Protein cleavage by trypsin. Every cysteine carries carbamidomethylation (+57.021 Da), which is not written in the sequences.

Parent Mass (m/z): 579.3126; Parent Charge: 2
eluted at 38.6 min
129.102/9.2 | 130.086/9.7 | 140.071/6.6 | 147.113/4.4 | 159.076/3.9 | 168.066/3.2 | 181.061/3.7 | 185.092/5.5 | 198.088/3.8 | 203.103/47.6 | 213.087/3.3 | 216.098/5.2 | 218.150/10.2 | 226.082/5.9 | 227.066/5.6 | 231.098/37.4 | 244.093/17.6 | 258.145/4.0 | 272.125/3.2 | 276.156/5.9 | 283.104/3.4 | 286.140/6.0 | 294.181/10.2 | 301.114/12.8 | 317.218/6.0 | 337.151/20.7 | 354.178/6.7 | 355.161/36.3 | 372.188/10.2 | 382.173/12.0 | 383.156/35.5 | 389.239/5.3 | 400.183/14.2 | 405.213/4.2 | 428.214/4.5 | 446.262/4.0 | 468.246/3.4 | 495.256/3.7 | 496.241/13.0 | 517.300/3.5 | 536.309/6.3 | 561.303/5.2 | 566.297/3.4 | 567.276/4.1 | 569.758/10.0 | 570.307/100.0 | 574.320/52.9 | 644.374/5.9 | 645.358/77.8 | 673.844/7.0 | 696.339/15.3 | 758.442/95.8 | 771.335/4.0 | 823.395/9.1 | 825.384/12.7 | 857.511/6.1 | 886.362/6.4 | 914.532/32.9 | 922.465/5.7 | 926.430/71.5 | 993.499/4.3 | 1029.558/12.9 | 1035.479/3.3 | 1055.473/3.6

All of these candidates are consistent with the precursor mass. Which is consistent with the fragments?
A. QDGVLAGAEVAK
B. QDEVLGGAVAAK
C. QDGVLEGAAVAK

The answer is QDGVLAGAEVAK, option A. b and y ions matched in the spectrum: 14 for A, 5 for B and 11 for C.

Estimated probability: 0.99
Assigned peaks: 129.102 -> y(1)-H2O, 130.086 -> y(1)-NH3, 147.113 -> y(1), 216.098 -> a(2), 218.150 -> y(2), 226.082 -> b(2)-H2O, 227.066 -> b(2)-NH3, 244.093 -> b(2), 272.125 -> internal DGV, 283.104 -> b(3)-H2O, 301.114 -> b(3), 317.218 -> y(3), 372.188 -> a(4), 382.173 -> b(4)-H2O, 383.156 -> b(4)-NH3, 400.183 -> b(4), 446.262 -> y(4), 495.256 -> b(5)-H2O, 496.241 -> b(5)-NH3, 517.300 -> y(5), 566.297 -> b(6)-H2O, 567.276 -> b(6)-NH3, 570.307 -> prec-H2O++, 574.320 -> y(6), 645.358 -> y(7), 758.442 -> y(8), 823.395 -> b(9)-H2O, 857.511 -> y(9), 914.532 -> y(10), 922.465 -> b(10)-H2O, 993.499 -> b(11)-H2O, 1029.558 -> y(11)